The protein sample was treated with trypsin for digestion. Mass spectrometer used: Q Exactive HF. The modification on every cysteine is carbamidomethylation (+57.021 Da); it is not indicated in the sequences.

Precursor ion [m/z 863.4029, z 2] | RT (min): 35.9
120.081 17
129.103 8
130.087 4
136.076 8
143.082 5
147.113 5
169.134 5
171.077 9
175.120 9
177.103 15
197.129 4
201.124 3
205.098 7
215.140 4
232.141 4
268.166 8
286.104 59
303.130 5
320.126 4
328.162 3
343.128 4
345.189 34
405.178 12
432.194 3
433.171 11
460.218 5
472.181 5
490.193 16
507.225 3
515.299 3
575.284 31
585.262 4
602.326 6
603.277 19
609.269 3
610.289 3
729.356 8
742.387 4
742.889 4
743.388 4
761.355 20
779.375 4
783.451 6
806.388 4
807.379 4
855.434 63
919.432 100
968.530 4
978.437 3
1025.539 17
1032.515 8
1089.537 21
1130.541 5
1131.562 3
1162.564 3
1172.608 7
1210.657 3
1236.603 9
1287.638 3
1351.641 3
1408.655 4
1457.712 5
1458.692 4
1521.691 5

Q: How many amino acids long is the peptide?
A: 17 residues.

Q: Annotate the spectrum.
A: 175.120 (y1); 232.141 (y2); 345.189 (y3); 515.299 (y5); 602.326 (y6); 806.388 (y8); 919.432 (y9); 460.218 (y9^2); 1032.515 (y10); 1089.537 (y11); 1236.603 (y12); 1351.641 (y13); 1408.655 (y14); 1521.691 (y15); 761.355 (y15^2); 205.098 (b2); 490.193 (b5); 328.162 (y3-NH3); 742.387 (y8-CH4SO); 855.434 (y9-CH4SO); 1025.539 (y11-CH4SO); 1172.608 (y12-CH4SO); 610.289 (y12-NH3^2); 1287.638 (y13-CH4SO); 1457.712 (y15-CH4SO); 729.356 (y15-CH4SO^2); 472.181 (b5-H2O); 177.103 (a2); 143.082 (P(+15.99)G-CO internal); 171.077 (P(+15.99)G internal); 286.104 (P(+15.99)GD internal); 320.126 (GDF internal); 405.178 (M(+15.99)SGL internal); 433.171 (FP(+15.99)GD internal); 603.277 (P(+15.99)GDFGL internal); 120.081 (Imm-F)

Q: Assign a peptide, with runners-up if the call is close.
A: GFP(+15.99)GDFGLP(+15.99)GM(+15.99)SGLP(+15.99)GR - fairly confident, 90%